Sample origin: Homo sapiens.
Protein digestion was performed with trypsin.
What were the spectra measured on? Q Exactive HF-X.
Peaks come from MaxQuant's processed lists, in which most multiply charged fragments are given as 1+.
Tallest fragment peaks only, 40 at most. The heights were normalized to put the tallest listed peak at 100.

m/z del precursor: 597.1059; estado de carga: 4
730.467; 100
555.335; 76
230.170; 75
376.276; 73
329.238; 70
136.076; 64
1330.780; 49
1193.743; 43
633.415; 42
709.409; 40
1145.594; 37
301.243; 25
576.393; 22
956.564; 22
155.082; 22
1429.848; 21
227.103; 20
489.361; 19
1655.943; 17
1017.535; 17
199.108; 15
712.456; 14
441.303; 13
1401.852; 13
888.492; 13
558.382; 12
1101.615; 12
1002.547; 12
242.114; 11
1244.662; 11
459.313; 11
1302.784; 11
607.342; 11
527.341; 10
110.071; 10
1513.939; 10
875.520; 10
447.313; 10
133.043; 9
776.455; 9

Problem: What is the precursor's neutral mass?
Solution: Taking the proton mass 1.00728 off the m/z and then multiplying by 4 gives 2384.394 Da.

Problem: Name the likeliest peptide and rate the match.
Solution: [TMT6plex]-VPEPGYTK[TMT6plex]VPEPGSIK[TMT6plex] (99%)

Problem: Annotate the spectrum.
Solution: imm. Y 136.076, internal PG 155.082, internal PE-CO 199.108, internal PE 227.103, intact tag 230.170, internal PGS 242.114, a1+ 301.243, b1+ 329.238, y1+ 376.276, internal TK[TMT6plex]-H2O 441.303, internal TK[TMT6plex] 459.313, y2+ 489.361, a3+ 527.341, b3+ 555.335, y3-H2O+ 558.382, y3+ 576.393, y4+ 633.415, b5+ 709.409, y5-H2O+ 712.456, y5+ 730.467, internal PGYTK[TMT6plex] 776.455, internal PGYTK[TMT6plex]V 875.520, y7+ 956.564, a8+ 1302.784, b8+ 1330.780, a9+ 1401.852, b9+ 1429.848, y10+ 1513.939, b11+ 1655.943

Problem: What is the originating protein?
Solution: Small proline-rich protein 3 (SPRR3, Q9UBC9), residues 101 to 116.

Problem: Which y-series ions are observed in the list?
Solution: y1, y2, y3, y4, y5, y7 and y10.

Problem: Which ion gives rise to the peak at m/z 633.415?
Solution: The peak at m/z 633.415 is y4+: the last 4 residues (GSIK), charge 1+.